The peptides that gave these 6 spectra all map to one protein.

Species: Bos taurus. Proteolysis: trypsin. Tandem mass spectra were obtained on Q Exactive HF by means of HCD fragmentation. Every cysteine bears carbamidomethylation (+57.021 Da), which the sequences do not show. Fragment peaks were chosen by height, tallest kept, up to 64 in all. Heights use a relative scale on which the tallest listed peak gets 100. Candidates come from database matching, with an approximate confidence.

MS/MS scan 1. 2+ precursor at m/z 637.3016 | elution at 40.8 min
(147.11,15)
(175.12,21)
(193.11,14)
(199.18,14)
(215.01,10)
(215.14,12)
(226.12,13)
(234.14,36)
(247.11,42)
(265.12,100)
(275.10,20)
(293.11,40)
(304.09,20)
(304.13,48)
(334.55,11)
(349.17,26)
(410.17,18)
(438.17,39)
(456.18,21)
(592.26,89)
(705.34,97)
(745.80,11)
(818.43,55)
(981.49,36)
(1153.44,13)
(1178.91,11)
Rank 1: EYYLINEDSK
Estimated confidence: 0.99
Assignments:
mz,ion
147.11,y1
234.14,y2
265.12,a2
275.10,b2-H2O
293.11,b2
349.17,y3
438.17,b3-H2O
456.18,b3
592.26,y5
705.34,y6
818.43,y7
981.49,y8

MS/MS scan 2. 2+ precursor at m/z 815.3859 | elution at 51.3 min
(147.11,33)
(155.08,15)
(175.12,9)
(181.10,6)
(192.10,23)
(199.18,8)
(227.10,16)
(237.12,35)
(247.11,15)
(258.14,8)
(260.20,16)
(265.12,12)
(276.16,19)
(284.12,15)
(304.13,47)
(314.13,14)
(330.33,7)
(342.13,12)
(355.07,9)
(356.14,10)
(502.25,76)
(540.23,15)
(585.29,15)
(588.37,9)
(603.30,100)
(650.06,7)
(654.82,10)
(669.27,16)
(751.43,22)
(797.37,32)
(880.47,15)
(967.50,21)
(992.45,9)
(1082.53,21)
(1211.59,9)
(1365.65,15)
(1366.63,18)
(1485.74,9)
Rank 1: YTGPEDSEYTNLIK
Estimated confidence: 0.99
Assignments:
mz,ion
147.11,y1
237.12,a2
247.11,b2-H2O
260.20,y2
265.12,b2
284.12,int GPE
304.13,b3-H2O
342.13,int PED
588.37,y5
654.82,y11²⁺
751.43,y6
880.47,y7
967.50,y8
1082.53,y9
1211.59,y10
1365.65,y12

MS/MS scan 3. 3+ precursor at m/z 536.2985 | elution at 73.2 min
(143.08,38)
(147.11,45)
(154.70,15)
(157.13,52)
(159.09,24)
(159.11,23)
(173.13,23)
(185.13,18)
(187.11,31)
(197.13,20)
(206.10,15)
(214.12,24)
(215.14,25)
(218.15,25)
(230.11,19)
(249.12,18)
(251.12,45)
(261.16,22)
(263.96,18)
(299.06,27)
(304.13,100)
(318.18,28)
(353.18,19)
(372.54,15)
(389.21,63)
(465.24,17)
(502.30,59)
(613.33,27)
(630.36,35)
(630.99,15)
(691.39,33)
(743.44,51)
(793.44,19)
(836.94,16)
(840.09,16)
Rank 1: VSITSFTQLQLAGNK
Estimated confidence: 0.99
Assignments:
mz,ion
147.11,y1
159.11,a2
187.11,b2
261.16,y2
318.18,y3
389.21,y4
502.30,y5
613.33,y6-NH3
630.36,y6
743.44,y7

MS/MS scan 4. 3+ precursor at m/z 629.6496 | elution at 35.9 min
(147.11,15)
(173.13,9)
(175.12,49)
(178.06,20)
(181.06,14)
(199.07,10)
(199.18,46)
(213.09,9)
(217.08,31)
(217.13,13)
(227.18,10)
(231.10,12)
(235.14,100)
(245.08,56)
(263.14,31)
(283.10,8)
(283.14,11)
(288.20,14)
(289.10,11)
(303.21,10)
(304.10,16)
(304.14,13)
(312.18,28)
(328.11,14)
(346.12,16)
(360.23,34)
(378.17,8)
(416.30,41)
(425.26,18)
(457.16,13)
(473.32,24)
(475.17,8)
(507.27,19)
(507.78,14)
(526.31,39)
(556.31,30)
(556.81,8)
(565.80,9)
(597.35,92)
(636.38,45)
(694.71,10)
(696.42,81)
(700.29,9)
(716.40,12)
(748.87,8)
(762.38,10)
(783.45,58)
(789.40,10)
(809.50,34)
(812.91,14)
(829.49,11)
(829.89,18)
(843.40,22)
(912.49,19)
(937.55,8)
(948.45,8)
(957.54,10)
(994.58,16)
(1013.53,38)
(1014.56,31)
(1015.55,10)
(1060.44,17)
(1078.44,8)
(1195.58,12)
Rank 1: VYTGNENDGQIVATIHR
Estimated confidence: 0.99
Assignments:
mz,ion
175.12,y1
235.14,a2
263.14,b2
312.18,y2
425.26,y3
526.31,y4
597.35,y5
696.42,y6
762.38,y14²⁺
809.50,y7
812.91,y15²⁺
937.55,y8
994.58,y9
1060.44,b10-H2O
1078.44,b10

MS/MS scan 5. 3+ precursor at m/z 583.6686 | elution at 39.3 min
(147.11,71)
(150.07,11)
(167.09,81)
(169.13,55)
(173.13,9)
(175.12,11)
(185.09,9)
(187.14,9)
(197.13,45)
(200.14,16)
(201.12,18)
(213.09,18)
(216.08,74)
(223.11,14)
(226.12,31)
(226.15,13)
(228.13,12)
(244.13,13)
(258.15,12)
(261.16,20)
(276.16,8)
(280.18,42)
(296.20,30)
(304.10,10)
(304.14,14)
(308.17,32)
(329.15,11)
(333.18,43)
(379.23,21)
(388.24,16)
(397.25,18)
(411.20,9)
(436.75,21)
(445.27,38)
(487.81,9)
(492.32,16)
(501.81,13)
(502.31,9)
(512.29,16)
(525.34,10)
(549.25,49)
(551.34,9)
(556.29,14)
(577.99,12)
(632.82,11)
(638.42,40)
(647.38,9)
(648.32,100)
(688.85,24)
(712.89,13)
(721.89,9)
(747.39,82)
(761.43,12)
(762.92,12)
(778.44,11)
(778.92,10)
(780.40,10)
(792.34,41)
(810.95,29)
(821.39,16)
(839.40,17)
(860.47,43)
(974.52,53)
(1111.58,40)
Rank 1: KPVVTIHNLVVSEGEK
Estimated confidence: 0.99
Assignments:
mz,ion
147.11,y1
167.09,y3²⁺
169.13,int PV-CO
173.13,int VT-CO
197.13,int PV
200.14,int NL-CO
201.12,int VT
226.15,b2
228.13,int NL
258.15,y2-H2O
276.16,y2
296.20,int PVV
333.18,y3
388.24,b7²⁺
397.25,int PVVT
436.75,b8-NH3²⁺
445.27,b8²⁺
501.81,b9²⁺
525.34,b5
549.25,y5
551.34,b10²⁺
556.29,y10²⁺
577.99,p-NH3³⁺
638.42,b6
647.38,int PVVTIH
648.32,y6
712.89,y13²⁺
747.39,y7
810.95,y15²⁺
860.47,y8
974.52,y9
1111.58,y10

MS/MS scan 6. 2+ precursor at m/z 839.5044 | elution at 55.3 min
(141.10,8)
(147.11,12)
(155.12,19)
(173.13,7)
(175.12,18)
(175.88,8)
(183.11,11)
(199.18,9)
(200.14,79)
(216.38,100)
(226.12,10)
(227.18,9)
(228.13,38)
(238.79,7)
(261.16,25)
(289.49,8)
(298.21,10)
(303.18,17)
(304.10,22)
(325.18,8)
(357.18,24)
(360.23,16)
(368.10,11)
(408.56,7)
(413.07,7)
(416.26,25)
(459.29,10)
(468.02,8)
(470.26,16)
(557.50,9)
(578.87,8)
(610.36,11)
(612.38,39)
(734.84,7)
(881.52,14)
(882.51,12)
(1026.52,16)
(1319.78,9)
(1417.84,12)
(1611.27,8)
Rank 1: ILAVDNRVPQIVVNK
Estimated confidence: 0.99
Assignments:
mz,ion
147.11,y1
199.18,a2
227.18,b2
261.16,y2
298.21,b3
360.23,y3
459.29,y4
610.36,b11²⁺
881.52,b8
1417.84,b13

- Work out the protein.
  FRAS1-related extracellular matrix protein 2 (FREM2, F1MFH3).